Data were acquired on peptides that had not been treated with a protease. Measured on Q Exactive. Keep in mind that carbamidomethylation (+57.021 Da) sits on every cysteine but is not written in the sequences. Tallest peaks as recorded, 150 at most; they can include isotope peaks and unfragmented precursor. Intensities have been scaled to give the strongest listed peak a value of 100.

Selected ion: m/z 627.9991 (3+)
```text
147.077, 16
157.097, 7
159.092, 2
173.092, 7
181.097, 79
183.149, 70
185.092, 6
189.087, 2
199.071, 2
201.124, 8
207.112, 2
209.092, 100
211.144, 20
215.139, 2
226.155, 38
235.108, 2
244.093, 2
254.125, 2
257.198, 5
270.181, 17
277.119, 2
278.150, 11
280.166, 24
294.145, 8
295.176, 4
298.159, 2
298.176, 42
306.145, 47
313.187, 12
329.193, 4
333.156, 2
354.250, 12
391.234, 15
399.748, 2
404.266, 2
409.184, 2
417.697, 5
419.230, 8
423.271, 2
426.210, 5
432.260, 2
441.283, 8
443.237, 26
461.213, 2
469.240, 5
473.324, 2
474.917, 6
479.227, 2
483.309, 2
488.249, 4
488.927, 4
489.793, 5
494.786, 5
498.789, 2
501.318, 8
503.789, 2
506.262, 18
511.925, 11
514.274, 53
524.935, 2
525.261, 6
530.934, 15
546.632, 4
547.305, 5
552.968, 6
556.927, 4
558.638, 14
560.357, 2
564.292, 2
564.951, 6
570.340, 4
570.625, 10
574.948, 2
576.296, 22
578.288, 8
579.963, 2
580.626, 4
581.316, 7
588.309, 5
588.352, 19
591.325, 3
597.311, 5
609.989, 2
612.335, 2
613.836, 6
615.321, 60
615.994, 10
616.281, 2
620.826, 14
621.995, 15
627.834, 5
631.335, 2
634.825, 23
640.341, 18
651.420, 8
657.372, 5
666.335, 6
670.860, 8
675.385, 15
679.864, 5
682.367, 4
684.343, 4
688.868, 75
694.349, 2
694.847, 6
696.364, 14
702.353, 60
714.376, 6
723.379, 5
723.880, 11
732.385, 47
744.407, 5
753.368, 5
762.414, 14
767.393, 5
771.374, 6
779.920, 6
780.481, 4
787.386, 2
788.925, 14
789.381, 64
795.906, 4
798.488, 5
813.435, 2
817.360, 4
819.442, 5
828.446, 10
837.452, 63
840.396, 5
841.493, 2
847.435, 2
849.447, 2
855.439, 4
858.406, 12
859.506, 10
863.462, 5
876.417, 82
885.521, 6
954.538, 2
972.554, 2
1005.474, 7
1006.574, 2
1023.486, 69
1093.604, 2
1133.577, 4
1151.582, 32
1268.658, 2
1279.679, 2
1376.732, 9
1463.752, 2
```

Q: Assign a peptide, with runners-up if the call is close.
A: (-17.03)-QPPLSPKKFSSSTANRGP (confidence 99%)

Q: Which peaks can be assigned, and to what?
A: y2 = 173.092, y3 = 329.193, y4 = 443.237, y5 = 514.274, y6 = 615.321, y7 = 702.353, y8 = 789.381, y9 = 876.417, y10 = 1023.486, y11 = 1151.582, y11²⁺ = 576.296, y12 = 1279.679, y12²⁺ = 640.341, y13 = 1376.732, y13²⁺ = 688.868, y14 = 1463.752, y14²⁺ = 732.385, y15²⁺ = 788.925, y16²⁺ = 837.452, y16³⁺ = 558.638, b2 = 209.092, b3 = 306.145, b4 = 419.230, b5 = 506.262, b8 = 859.506, b9 = 1006.574, b9²⁺ = 503.789, b10 = 1093.604, b10²⁺ = 547.305, y4-NH3 = 426.210, y6-H2O = 597.311, y7-H2O = 684.343, y8-H2O = 771.374, y9-H2O = 858.406, y10-H2O = 1005.474, y11-H2O = 1133.577, y12-H2O²⁺ = 631.335, y13-H2O²⁺ = 679.864, y14-H2O²⁺ = 723.379, y15-H2O²⁺ = 779.920, y16-H2O²⁺ = 828.446, b5-H2O = 488.249, b7-NH3 = 714.376, b8-H2O = 841.493, b9-H2O²⁺ = 494.786, a2 = 181.097, a3 = 278.150, a4 = 391.234, prec-H2O³⁺ = 621.995, int(SP-CO) = 157.097, int(PL-CO) = 183.149, int(SP) = 185.092, int(ST) = 189.087, int(LS) = 201.124, int(FS-CO) = 207.112, int(PL) = 211.144, int(PK) = 226.155, int(FS) = 235.108, int(KK) = 257.198, int(PLS-H2O) = 280.166, int(SPK-H2O) = 295.176, int(PLS) = 298.176, int(SPK) = 313.187, int(PKK) = 354.250, int(KKF) = 404.266, int(SPKK) = 441.283, int(PKKF) = 501.318, int(PKKFS) = 588.352, int(PLSPKK) = 651.420, int(PKKFSS) = 675.385